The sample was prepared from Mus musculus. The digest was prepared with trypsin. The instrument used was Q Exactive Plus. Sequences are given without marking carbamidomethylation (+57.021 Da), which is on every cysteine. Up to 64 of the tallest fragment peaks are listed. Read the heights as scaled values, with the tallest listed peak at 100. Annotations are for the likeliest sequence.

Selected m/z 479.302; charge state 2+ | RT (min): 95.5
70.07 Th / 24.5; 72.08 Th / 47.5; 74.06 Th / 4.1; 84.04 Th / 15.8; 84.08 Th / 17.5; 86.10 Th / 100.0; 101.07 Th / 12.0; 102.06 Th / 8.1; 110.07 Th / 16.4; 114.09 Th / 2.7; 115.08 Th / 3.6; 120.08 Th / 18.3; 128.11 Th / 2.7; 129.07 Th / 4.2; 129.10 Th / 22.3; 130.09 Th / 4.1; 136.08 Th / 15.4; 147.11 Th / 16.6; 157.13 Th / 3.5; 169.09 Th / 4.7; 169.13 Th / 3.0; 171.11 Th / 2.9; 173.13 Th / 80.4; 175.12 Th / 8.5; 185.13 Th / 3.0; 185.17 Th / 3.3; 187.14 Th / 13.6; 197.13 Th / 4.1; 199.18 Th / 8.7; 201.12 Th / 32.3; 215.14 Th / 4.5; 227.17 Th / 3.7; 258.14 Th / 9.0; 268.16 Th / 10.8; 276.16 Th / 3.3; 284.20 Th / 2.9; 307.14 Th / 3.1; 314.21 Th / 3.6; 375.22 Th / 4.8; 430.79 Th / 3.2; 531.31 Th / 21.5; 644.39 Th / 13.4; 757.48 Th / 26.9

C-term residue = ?
Lysine [K].

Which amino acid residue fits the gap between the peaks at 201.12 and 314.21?
Here the gap is 113.09, a match for leucine or isoleucine (L/I) with its residue mass of 113.08.

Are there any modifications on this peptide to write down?
No, none to report.

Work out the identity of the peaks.
72.08 imm. V | 74.06 a1 | 84.04 imm. E-H2O | 84.08 imm. K-NH3 | 86.10 imm. L/I | 102.06 imm. E | 129.10 y1-H2O | 130.09 y1-NH3 | 147.11 y1 | 171.11 int. LG | 173.13 a2 | 199.18 int. LL-CO | 201.12 b2 | 227.17 int. LL | 258.14 y2-H2O | 276.16 y2 | 284.20 int. LLG | 314.21 b3 | 375.22 y3 | 531.31 y5 | 644.39 y6 | 757.48 y7

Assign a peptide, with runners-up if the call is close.
1) TVLLGVVEK (confidence 0.99)

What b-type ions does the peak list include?
b2 and b3.

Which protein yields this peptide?
UPF0606 protein KIAA1549 (Kiaa1549, Q68FD9), residues 1162 to 1170; number of other genes with the same peptide: 1.

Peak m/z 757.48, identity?
m/z 757.48 is identified as y7, representing the last 7 residues (LLGVVEK), charge 1+.

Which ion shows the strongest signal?
Peak m/z 86.10 -> imm. L/I: the immonium ion of leucine or isoleucine.